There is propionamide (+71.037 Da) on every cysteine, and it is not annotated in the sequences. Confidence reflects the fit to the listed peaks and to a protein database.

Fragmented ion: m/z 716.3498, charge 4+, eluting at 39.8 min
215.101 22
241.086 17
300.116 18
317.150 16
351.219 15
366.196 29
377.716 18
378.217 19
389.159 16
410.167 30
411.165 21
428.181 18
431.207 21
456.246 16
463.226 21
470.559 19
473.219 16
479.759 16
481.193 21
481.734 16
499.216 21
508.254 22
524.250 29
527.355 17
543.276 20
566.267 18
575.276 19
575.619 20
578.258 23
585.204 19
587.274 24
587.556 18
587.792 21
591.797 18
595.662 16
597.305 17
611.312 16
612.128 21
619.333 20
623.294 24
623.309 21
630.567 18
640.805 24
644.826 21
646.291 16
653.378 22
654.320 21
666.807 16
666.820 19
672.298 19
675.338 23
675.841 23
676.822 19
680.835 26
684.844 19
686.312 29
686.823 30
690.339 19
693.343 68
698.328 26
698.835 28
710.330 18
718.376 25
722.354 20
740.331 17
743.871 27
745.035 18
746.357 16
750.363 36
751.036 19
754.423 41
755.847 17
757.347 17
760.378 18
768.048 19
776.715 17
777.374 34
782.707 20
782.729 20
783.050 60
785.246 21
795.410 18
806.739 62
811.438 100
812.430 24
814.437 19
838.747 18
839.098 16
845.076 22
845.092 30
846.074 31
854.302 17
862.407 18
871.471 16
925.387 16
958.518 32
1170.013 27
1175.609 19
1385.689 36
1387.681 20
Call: GSSVDAPPRPCHTTPDSQFGTEHVLR - strong, 90%
Mods: only the fixed ones
Backbone bonds with an ion: 11 of 25
Source protein: Extended synaptotagmin-1 (ESYT1, Q9BSJ8)
Position in protein: 625-650
Precursor neutral mass: 2861.370 Da
Order taken from the database: G1-A6, P8-C11, H12-T13, D16-Q18, H23-R26
Peak assignments: y6++ 377.72 | b5-H2O 428.18 | y8++ 479.76 | b6-H2O 499.22 | y15+++ 575.62 | y11++ 644.83 | y5 653.38 | y12-NH3++ 684.84 | y12++ 693.34 | y13++ 743.87 | y19+++ 750.36 | y6 754.42 | y20+++ 782.73 | y7 811.44 | y8 958.52 | b22++ 1170.01 | y12 1385.69

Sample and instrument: The sample material stems from Homo sapiens. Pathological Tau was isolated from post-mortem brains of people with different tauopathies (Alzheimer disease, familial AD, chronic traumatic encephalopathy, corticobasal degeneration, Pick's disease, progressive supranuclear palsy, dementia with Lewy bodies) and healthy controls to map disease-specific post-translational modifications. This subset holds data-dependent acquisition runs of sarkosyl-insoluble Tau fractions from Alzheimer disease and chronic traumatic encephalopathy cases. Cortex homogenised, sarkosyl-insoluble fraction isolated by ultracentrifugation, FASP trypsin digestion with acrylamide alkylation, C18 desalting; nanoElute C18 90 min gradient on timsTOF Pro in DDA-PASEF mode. Conditions of this sample: material: cerebral cortex; clinical group: Alzheimer disease; extract: sarkosyl-insoluble fraction. The peptides come from proteins digested with trypsin. Source instrument: timsTOF Pro.